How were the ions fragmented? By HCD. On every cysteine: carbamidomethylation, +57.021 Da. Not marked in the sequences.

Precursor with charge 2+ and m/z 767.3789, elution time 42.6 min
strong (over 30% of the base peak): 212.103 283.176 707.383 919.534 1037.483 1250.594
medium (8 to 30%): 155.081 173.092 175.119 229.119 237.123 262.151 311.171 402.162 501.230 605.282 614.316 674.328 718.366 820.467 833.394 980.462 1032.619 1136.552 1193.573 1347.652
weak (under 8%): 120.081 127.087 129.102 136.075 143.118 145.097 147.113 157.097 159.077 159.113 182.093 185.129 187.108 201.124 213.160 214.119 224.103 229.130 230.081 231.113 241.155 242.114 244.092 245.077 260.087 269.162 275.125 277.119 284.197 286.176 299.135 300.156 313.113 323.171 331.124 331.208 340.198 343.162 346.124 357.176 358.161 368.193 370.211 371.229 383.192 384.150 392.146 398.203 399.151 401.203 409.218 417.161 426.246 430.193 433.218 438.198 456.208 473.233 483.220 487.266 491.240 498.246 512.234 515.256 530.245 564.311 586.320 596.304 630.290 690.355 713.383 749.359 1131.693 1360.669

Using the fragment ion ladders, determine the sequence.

Taking the precursor at m/z 767.3789 with its charge of 2+, we get a neutral mass of 1532.743 Da.

y-ion ladder, read starting at the C-terminus, from H2O plus a proton (19.018):
y1 175.119: +156.101 = R
y(n) 331.208: +156.089 = tentatively R, or G + V, order unknown
y(n) 491.240: +160.032 = C(+57.02)
y(n) 605.282: +114.042 = N
y(n) 718.366: +113.084 = L/I
y(n) 833.394: +115.028 = D
y(n) 980.462: +147.068 = F
y(n) 1037.483: +57.021 = G
y(n) 1136.552: +99.069 = V
y(n) 1193.573: +57.021 = G
y(n) 1250.594: +57.021 = G
y(n) 1347.652: +97.058 = P
From the last y ion up to MH+: 186.10 = tentatively W, or S + V, order unknown

Start at 1.007 (a proton) and follow the b series from the N-terminus:
b2 187.108: +186.101 = tentatively S + V, order unknown
b(n) 398.203: +211.095 = tentatively N + P, order unknown

Reading, N- to C-terminus: [186.101]PGGVGFDLNC[156.089]R (unresolved stretches are given as masses). Mass does not tell L from I, so L stands for either.

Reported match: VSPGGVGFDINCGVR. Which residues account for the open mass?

VS weighs 186.100, for the gap of 186.101.
GV weighs 156.090, for the gap of 156.089.
The whole peptide comes to 1532.741 Da, against 1532.743 measured.

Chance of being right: 0.99
Ion assignments: 120.08: F immonium, 159.11: a2, 175.12: y1, 187.11: b2, 212.10: PGG internal, 214.12: GGV internal, 224.10: SPG-H2O internal, 242.11: SPG internal, 299.14: SPGG internal, 311.17: PGGV internal, 323.17: b4-H2O, 331.21: y3, 343.16: DIN internal, 368.19: PGGVG internal, 370.21: a5, 398.20: b5, 491.24: y4, 605.28: y5, 674.33: y13^2, 718.37: y6, 833.39: y7, 980.46: y8, 1037.48: y9, 1136.55: y10, 1193.57: y11, 1250.59: y12, 1347.65: y13